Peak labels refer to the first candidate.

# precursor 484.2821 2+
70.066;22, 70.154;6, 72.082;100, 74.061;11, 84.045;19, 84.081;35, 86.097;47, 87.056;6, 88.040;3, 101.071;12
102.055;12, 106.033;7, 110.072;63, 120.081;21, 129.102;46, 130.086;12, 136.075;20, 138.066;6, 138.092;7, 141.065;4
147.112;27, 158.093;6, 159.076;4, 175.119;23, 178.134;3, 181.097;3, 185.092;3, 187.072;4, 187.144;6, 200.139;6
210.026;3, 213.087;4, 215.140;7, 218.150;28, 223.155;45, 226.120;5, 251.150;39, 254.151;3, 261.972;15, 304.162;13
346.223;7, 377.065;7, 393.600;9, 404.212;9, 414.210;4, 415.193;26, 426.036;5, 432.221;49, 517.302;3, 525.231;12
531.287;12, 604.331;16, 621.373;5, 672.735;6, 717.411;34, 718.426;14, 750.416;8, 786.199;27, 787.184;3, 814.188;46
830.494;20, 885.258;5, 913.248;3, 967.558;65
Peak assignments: 147.112 y1 +K, 218.150 y2 +A, 404.212 y4 +GE, 517.302 y5 +I, 604.331 y6 +S, 717.411 y7 +I, 830.494 y8 +L, 251.150 b2 +HL, 621.373 b6, 750.416 b7 +E, 129.102 y1-H2O, 130.086 y1-NH3, 200.139 y2-H2O, 346.223 b3-H2O, 223.155 a2, 967.558 prec, 84.045 imm E-H2O, 84.081 imm K-NH3, 86.097 imm L/I, 102.055 imm E, 110.072 imm H
Candidates, best first: {"HLISIGEAK": "very high"}
PTMs: none; Molecular formula: C43H74N12O13; Monoisotopic mass: 966.5498 Da; Intensity explained: 50%; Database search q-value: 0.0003; Neutral mass: 966.550 Da

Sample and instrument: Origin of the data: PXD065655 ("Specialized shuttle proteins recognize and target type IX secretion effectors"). Origin (species): Flavobacterium johnsoniae. Peptides were generated by digestion with trypsin. The spectra were recorded on Q Exactive Plus. Processing: isotope clusters collapsed and converted to charge 1; other peaks left as measured.